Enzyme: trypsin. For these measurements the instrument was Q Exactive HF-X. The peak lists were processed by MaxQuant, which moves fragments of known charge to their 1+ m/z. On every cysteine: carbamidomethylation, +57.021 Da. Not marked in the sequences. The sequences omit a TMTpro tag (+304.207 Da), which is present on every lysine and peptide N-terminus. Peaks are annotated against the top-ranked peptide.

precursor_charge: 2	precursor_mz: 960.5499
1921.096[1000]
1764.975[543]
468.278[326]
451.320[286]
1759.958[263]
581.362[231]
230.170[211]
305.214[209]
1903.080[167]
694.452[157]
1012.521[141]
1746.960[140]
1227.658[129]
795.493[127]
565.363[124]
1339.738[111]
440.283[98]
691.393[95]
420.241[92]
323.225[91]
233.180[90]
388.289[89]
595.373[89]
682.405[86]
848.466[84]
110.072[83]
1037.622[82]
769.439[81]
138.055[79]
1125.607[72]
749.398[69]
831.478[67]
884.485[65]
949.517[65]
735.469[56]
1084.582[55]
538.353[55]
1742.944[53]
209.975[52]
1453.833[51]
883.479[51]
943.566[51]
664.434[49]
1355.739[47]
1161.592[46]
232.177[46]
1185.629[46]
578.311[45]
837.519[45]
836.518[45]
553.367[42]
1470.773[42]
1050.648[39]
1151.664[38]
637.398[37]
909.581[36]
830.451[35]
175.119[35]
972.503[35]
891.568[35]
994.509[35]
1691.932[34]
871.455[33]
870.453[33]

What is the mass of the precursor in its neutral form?
The expression (m/z − 1.00728) × 2 evaluates to 1919.085 Da.

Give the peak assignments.
451.320 y1, 538.353 y2, 595.373 y3, 682.405 y4, 769.439 y5, 883.479 y6, 1012.521 y7, 1125.607 y8, 1339.738 y10, 468.278 b1, 581.362 b2, 694.452 b3, 795.493 b4, 1037.622 b6, 1151.664 b7, 994.509 y7-H2O, 440.283 a1, 553.367 a2, 305.214 tag ion

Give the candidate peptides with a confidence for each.
YILTIENSSGSK
Confidence: 99%
Runners-up: none close

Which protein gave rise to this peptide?
Titin (TTN, A0A9F5I8Y1), residues 21223 to 21234.

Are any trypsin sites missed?
The peptide contains none.

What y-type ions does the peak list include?
y1, y2, y3, y4, y5, y6, y7, y8 and y10.

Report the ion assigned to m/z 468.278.
m/z 468.278 represents b1, namely the first residue (Y), charge 1+.